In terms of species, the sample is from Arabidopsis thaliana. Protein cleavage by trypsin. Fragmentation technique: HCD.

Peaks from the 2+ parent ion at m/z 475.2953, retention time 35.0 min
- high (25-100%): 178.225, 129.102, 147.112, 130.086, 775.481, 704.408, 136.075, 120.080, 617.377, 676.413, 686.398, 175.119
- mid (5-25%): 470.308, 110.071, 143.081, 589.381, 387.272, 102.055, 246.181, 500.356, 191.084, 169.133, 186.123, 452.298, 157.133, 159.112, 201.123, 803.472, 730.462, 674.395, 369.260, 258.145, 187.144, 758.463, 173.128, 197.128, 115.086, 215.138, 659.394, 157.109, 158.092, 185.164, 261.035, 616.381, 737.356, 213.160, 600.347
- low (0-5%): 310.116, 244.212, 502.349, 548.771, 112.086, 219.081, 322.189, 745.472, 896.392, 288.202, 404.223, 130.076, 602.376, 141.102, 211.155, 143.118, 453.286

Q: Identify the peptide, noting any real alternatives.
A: RVLTFSVK
How sure: 99%

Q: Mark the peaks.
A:
mz,ion
112.09,R-NH3 immonium
120.08,F immonium
129.10,y(1)-H2O
130.09,y(1)-NH3
147.11,y(1)
185.16,VL-CO internal
187.14,LT-CO internal
197.13,LT-H2O internal
213.16,VL internal
215.14,LT internal
246.18,y(2)
369.26,b(3)
452.30,b(4)-H2O
453.29,b(4)-NH3
470.31,b(4)
589.38,a(5)
600.35,b(5)-NH3
617.38,b(5)
676.41,a(6)
686.40,b(6)-H2O
704.41,b(6)
775.48,a(7)
803.47,b(7)

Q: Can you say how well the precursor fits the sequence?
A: Expected m/z 475.2951; deviation +0.4 ppm.

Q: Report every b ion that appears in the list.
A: b3, b4, b5, b6 and b7.

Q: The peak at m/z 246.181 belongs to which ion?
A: Ion y(2) is the peak at m/z 246.181: the last 2 residues (VK), charge 1+.

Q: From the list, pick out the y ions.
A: y1 and y2.